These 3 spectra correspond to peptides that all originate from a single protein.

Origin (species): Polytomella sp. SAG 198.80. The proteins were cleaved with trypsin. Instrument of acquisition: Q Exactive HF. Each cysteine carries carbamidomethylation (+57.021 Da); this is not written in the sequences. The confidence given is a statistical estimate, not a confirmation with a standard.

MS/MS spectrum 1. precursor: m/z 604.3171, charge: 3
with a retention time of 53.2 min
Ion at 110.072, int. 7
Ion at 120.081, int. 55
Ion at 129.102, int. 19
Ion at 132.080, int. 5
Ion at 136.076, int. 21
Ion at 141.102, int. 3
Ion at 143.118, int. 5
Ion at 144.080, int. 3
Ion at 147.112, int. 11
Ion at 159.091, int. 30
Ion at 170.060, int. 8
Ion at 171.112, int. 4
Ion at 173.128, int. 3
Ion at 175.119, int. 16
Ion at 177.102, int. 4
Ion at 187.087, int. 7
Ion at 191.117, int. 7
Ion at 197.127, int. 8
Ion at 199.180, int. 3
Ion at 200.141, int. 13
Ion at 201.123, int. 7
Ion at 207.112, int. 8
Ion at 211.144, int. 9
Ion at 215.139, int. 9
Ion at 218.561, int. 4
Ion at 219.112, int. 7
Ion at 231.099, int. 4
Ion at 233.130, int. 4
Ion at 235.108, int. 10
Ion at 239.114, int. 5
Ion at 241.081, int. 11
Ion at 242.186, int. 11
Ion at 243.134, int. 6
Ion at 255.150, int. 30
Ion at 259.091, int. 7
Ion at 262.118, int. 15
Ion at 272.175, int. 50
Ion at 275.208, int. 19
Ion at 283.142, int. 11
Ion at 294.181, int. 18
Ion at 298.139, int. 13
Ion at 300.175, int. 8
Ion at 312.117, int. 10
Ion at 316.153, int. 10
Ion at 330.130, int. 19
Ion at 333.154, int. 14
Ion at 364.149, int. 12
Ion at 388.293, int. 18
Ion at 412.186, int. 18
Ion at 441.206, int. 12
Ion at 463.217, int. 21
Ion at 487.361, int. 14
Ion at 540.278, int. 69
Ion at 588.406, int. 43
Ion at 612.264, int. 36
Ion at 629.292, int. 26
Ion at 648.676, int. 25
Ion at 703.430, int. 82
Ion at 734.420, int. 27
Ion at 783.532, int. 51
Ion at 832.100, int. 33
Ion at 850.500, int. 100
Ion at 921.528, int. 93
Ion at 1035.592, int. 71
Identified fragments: 147.112 y1 | 275.208 y2 | 388.293 y3 | 487.361 y4 | 588.406 y5 | 703.430 y6 | 850.500 y7 | 921.528 y8 | 1035.592 y9 | 300.175 b2 | 629.292 b5 | 129.102 y1-18 | 272.175 a2 | 173.128 int(TV-28) | 191.117 int(AF-28) | 201.123 int(TV) | 215.139 int(IE-28) | 219.112 int(AF) | 231.099 int(EE-28) | 241.081 int(EE-18) | 242.186 int(LK) | 243.134 int(IE) | 259.091 int(EE) | 262.118 int(FN) | 312.117 int(EEA-18) | 330.130 int(EEA) | 333.154 int(AFN) | 364.149 int(FDT) | 463.217 int(FDTV) | 120.081 Imm-F | 159.091 Imm-W
Proposed peptide: WIEEAFNAFDTVLKK
Conf.: near certain, 99%

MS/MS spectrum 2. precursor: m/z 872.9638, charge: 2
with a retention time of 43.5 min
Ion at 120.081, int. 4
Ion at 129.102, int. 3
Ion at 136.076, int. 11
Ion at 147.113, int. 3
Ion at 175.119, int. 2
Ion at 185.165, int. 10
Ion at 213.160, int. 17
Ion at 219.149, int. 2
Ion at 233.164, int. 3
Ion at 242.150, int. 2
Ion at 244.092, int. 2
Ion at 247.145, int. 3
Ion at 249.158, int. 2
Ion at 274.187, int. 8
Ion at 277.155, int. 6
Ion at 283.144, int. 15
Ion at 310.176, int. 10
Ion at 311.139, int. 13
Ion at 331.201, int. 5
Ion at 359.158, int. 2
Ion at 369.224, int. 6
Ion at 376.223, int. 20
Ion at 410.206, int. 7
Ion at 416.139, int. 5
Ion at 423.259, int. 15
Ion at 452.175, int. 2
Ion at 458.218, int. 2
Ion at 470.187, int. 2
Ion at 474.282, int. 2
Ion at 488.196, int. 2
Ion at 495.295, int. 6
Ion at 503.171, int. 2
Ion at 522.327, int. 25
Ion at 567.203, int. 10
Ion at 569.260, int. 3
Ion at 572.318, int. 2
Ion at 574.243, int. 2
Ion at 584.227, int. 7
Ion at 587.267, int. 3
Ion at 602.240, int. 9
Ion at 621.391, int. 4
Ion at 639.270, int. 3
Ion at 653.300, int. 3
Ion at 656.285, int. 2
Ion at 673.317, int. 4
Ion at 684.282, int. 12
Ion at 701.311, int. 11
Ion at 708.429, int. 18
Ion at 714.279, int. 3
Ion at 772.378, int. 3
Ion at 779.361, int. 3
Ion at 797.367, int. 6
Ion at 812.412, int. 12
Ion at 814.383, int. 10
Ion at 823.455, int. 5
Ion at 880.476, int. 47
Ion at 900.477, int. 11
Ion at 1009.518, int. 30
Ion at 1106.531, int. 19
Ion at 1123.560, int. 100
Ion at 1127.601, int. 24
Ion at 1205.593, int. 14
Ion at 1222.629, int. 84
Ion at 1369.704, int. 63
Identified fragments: 147.113 y1 | 310.176 y2 | 423.259 y3 | 522.327 y4 | 621.391 y5 | 708.429 y6 | 823.455 y7 | 880.476 y8 | 1009.518 y9 | 1123.560 y10 | 1222.629 y11 | 1369.704 y12 | 213.160 b2 | 376.223 b3 | 129.102 y1-18 | 1205.593 b11-18 | 185.165 a2 | 219.149 int(FV-28) | 244.092 int(NE) | 247.145 int(FV) | 249.158 int(LY-28) | 277.155 int(LY) | 283.144 int(YF-28) | 311.139 int(YF) | 359.158 int(GDSV) | 410.206 int(YFV) | 416.139 int(NEGD) | 120.081 Imm-F | 136.076 Imm-Y
Proposed peptide: VLYFVNEGDSVVLYK
Conf.: near certain, 99%

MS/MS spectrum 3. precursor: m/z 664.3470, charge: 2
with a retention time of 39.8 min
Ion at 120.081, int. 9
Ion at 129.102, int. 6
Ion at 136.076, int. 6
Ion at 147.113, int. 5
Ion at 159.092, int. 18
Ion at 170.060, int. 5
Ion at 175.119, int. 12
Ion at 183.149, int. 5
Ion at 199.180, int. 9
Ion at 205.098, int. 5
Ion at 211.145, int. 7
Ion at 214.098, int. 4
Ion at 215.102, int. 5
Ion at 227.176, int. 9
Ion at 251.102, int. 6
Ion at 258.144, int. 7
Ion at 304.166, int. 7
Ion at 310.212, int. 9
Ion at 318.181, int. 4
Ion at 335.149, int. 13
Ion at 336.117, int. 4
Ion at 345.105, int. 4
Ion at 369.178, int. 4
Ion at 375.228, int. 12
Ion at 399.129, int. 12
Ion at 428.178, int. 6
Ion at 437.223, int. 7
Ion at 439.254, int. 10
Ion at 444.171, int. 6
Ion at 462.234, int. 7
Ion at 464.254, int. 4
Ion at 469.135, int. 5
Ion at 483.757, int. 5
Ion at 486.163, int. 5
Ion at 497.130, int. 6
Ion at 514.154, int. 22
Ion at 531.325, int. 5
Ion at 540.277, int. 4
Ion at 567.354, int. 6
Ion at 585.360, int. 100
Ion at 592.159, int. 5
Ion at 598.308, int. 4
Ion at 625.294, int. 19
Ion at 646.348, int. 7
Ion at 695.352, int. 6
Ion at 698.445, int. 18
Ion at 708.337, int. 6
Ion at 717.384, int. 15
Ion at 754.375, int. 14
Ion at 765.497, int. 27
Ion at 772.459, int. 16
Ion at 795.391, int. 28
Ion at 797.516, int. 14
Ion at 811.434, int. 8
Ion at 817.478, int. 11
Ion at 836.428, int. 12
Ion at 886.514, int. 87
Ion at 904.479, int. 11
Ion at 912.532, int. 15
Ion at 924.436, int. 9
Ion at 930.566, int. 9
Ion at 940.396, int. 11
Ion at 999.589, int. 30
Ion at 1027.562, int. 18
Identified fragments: 147.113 y1 | 375.228 y3 | 585.360 y5 | 698.445 y6 | 797.516 y7 | 912.532 y8 | 1027.562 y9 | 129.102 y1-18 | 258.144 y2-18 | 567.354 y5-18 | 399.129 b3-17 | 514.154 b4-17 | 310.212 int(VLP) | 345.105 int(NDD) | 439.254 int(PLVE) | 444.171 int(NDDV) | 159.092 Imm-W
Proposed peptide: WNDDVLPLVEK
Conf.: near certain, 99%

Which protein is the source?
TOG domain-containing protein (PPAR00522_LOCUS16125, A0A7S0VCH6, Polytomella parva).

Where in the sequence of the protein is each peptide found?
VLYFVNEGDSVVLYK (75-89), WIEEAFNAFDTVLKK (813-827), WNDDVLPLVEK (877-887).

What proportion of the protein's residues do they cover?
4% of the sequence (41 out of 1150 residues).